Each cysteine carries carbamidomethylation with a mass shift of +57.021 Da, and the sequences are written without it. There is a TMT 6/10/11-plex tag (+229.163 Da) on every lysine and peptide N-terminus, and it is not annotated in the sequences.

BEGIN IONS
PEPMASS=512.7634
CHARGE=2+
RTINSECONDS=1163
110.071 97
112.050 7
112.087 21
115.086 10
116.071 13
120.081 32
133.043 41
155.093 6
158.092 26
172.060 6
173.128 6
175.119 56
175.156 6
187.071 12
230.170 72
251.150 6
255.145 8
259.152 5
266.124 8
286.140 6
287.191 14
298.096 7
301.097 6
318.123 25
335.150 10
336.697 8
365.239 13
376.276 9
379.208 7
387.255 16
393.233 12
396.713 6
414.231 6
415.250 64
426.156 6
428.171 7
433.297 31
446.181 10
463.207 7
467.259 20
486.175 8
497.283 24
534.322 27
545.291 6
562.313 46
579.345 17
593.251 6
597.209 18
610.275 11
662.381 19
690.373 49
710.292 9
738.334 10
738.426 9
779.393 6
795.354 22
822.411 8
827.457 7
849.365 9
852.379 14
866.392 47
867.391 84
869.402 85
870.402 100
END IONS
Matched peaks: 175.119 = y1; 335.150 = y2; 463.207 = y4; 738.334 = y6; 287.191 = b1; 562.313 = b3; 690.373 = b5; 158.092 = y1-NH3; 318.123 = y2-NH3; 446.181 = y4-NH3; 545.291 = b3-NH3; 534.322 = a3; 662.381 = a5; 112.087 = R-NH3 immonium; 120.081 = F immonium; 133.043 = C(cam) immonium; 230.170 = tag ion
First choice: GFQAGCR (leaning); GQFAGCR (doubtful)
The peaks leave doubt about the order of one residue pair.
Observed mass: 1023.512 Da

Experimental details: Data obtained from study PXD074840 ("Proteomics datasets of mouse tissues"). organism=Mus musculus. Sample conditions: strain: C57BL/6N; sex: male and female mixed in TMT set. Digestion protease: trypsin. Instrument: Orbitrap Exploris 240, HCD.